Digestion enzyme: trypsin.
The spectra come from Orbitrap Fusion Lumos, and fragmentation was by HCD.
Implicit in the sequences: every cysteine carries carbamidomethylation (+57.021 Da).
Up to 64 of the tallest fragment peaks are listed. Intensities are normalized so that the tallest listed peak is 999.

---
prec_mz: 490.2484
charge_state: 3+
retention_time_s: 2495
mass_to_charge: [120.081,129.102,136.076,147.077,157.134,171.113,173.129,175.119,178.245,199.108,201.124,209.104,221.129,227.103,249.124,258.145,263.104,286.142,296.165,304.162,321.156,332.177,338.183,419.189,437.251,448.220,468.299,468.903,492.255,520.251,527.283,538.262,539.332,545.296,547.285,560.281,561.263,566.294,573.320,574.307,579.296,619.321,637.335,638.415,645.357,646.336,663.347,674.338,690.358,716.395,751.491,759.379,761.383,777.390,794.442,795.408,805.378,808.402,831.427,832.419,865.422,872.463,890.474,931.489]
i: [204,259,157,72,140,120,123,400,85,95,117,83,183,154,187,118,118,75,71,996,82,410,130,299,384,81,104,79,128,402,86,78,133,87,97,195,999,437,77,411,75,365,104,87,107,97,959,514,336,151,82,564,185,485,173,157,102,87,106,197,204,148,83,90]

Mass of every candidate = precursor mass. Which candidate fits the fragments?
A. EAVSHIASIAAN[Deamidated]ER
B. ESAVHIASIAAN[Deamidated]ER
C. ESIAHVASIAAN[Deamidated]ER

C = ESIAHVASIAAN[Deamidated]ER. The matched b and y ions number 9 for A, 9 for B and 11 for C.

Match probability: 90%
Assigned peaks: y5 at 561.263, y2 at 304.162, y6 at 674.338, b8-H2O at 777.390, b5-H2O at 520.251, y1 at 175.119, b6-H2O at 619.321, b7-H2O at 690.358, y3 at 419.189, y8 at 832.419, y7 at 761.383, b8 at 795.408, internal-SI-CO at 173.129, internal-VA at 171.113, internal-VAS at 258.145, internal-SI at 201.124, b6 at 637.335, y9 at 931.489, internal-AH at 209.104, b9-H2O at 890.474, b5 at 538.262